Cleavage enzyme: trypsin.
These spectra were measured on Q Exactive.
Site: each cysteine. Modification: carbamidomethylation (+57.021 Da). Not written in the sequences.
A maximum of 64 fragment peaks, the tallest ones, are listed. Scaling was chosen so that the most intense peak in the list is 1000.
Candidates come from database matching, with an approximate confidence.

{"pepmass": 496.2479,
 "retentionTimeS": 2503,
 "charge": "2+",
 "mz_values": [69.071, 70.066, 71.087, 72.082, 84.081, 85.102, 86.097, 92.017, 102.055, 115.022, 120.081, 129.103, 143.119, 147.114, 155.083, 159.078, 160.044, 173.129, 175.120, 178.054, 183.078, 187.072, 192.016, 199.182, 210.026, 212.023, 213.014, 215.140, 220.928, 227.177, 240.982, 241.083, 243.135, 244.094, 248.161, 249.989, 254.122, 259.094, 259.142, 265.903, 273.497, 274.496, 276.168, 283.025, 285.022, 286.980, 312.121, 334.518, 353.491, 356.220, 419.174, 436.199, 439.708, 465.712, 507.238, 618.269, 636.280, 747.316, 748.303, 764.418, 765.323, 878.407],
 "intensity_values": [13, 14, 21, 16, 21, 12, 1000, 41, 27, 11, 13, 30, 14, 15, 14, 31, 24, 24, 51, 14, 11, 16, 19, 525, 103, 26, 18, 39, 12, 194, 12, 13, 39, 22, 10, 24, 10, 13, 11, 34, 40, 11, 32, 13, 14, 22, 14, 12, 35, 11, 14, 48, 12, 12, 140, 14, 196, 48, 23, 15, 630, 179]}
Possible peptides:
1. ILEEACTR (low)
2. LLEEACTR (low)
Assigned peaks (first sequence): 86.097 -> imm L/I | 102.055 -> imm E | 175.120 -> y1 | 199.182 -> a2 | 215.140 -> int(LE-CO) | 227.177 -> b2 | 241.083 -> int(EE-H2O) | 243.135 -> int(LE) | 254.122 -> y4(2+) | 259.094 -> int(EE) | 259.142 -> y2-NH3 | 276.168 -> y2 | 356.220 -> b3 | 419.174 -> y3-NH3 | 436.199 -> y3 | 439.708 -> y7(2+) | 507.238 -> y4 | 618.269 -> y5-H2O | 636.280 -> y5 | 747.316 -> y6-H2O | 748.303 -> y6-NH3 | 765.323 -> y6 | 878.407 -> y7